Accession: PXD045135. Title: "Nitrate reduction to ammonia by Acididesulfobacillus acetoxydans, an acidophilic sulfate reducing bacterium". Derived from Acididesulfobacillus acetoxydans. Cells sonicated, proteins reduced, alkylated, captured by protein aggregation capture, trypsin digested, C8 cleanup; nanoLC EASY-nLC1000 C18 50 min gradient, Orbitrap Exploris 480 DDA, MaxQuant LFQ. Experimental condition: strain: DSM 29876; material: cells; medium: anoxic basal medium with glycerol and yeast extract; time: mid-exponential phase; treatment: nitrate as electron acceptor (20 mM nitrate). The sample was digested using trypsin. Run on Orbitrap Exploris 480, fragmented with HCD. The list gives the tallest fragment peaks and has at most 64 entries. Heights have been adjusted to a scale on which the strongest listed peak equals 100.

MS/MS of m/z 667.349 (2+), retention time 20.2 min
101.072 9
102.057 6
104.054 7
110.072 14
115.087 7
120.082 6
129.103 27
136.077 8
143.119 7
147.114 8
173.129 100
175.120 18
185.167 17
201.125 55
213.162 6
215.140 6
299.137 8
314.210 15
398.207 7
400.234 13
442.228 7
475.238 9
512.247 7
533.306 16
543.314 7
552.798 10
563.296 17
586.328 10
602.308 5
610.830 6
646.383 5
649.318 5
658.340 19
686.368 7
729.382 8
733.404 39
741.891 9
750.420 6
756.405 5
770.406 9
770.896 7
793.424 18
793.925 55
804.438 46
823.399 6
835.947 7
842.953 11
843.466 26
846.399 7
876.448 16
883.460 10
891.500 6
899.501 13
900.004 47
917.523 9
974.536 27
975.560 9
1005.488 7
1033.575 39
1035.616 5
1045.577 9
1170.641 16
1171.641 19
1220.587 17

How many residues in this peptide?
Peptide length = 14 residues.

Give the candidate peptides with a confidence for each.
GSGSAGLAGIYPQR
Estimated probability: 99%

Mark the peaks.
101.072 immonium Q | 136.077 immonium Y | 175.120 y1 | 400.234 y3 | 512.247 b7-H2O | 563.296 y4 | 658.340 precursor-H2O++ | 733.404 y6 | 804.438 y7 | 917.523 y8 | 974.536 y9 | 1045.577 y10 | 1171.641 y12-H2O

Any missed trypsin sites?
No site was missed.

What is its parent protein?
tRNA(Ile)-lysidine synthase (tilS, A0A8S0W1U3), residues 144 to 157.

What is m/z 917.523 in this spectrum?
m/z 917.523, ion y8, the last 8 residues (LAGIYPQR), charge 1+.